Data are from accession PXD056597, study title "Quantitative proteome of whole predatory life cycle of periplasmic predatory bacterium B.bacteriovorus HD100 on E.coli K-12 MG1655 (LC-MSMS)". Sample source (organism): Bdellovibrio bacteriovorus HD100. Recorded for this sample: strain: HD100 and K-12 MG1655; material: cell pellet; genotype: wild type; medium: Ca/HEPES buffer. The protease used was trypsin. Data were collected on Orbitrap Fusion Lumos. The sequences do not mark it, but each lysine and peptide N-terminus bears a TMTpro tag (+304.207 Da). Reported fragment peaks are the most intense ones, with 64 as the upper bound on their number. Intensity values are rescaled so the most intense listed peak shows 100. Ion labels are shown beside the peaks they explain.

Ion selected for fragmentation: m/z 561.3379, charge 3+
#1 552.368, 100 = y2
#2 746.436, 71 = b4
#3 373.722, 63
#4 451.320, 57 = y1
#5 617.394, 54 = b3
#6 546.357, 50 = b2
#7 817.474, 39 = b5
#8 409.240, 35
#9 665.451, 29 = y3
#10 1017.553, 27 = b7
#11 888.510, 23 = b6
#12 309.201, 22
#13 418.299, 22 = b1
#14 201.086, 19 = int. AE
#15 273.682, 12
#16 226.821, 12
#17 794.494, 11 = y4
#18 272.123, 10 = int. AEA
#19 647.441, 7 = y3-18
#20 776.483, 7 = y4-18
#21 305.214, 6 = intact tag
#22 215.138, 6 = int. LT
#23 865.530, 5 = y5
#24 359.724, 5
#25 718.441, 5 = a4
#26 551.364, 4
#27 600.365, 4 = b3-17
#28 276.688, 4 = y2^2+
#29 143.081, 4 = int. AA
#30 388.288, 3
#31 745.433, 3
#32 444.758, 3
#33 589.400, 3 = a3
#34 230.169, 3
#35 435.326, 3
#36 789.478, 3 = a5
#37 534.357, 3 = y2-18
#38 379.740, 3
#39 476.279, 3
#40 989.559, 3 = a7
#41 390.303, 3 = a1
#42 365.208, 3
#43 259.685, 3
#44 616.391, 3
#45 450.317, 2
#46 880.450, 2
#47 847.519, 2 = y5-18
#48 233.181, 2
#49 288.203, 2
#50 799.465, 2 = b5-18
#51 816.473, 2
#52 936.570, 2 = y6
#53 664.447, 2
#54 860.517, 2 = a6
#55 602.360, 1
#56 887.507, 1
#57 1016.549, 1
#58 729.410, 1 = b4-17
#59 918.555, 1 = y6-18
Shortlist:
1) LQAEAAELTK | very strong
PTMs: only the fixed ones
Elemental formula: C62[13C]14H130N14[15N]4O23
Theoretical neutral mass: 1680.9907 Da
Matched intensity: 74%
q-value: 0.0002
Protein's organism: Bdellovibrio bacteriovorus
Residues whose order the peaks leave open: none